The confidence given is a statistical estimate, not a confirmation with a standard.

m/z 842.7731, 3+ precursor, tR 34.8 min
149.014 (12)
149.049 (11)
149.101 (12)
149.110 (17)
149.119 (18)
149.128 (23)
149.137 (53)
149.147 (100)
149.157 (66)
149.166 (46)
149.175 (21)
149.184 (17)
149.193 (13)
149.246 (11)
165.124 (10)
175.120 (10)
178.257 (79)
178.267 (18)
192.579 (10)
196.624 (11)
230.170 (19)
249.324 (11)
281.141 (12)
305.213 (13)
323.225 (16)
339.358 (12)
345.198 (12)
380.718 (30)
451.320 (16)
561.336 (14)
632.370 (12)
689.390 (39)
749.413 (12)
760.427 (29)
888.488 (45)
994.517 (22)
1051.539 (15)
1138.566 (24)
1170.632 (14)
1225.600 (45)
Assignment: [+304.2071]-AAGGAGAQVGGSISSGSSASSVTVTR
Confidence in the match: 90%
Chemical formula: C96[13C]7H177N31[15N]2O40
Error: -1.2 ppm
Backbone bonds with an ion: 11 of 25
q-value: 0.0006
Residues whose order the peaks leave open: A1-G4, V9-I13, S17-A19, S20-T25
What each peak is:
y1+	175.120
intact tag	305.213
b4+	561.336
b5+	632.370
b6+	689.390
y7+	749.413
b7+	760.427
b8+	888.488
y10+	994.517
y11+	1051.539
y12+	1138.566
b12-H2O+	1170.632
y13+	1225.600

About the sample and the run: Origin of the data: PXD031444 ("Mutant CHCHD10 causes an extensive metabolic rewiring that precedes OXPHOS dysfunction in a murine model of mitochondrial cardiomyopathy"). Sample organism: Mus musculus. Sample details: material: heart. The enzyme used for digestion was trypsin. The spectra come from Orbitrap Fusion Lumos, and fragmentation was by HCD.